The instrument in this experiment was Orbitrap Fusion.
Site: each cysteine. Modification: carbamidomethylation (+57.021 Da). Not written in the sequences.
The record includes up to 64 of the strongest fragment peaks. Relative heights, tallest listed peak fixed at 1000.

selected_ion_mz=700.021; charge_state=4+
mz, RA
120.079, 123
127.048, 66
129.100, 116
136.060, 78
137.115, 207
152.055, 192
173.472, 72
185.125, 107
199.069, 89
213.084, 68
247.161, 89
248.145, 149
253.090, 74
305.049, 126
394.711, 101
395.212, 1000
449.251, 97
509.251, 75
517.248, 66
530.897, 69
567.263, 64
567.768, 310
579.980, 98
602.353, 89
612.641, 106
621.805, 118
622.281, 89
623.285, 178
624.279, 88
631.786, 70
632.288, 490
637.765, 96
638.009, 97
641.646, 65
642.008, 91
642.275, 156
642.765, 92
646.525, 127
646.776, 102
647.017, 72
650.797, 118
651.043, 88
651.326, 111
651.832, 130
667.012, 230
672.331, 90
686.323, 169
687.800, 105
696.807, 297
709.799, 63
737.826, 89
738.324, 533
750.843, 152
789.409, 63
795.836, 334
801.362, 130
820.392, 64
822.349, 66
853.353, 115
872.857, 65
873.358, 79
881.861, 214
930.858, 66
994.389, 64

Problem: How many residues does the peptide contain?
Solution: Its length is 21 residues.

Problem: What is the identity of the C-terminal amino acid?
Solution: R, that is, arginine.

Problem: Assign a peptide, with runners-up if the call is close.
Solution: QK[+8.0142]FNDS[+79.9663]EGDDT[+79.9663]EETEDYR[+10.0083]QFR[+10.0083] (very strong)

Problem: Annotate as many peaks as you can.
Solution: 120.08 [immonium F], 185.13 [y1], 247.16 [b2-H2O], 248.15 [b2-NH3], 395.21 [y5^2], 509.25 [b4-NH3], 517.25 [y7^2], 567.77 [y8^2], 624.28 [b5-NH3], 632.29 [y9^2], 687.80 [y10-H2O^2], 696.81 [y10^2], 738.32 [y11-H3PO4^2], 789.41 [y5], 795.84 [y12-H3PO4^2], 853.35 [y13-H3PO4^2], 881.86 [y14-H3PO4^2], 930.86 [y14^2]

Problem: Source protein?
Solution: Bcl-2-associated transcription factor 1 (BCLAF1, Q9NYF8), residues 392 to 412.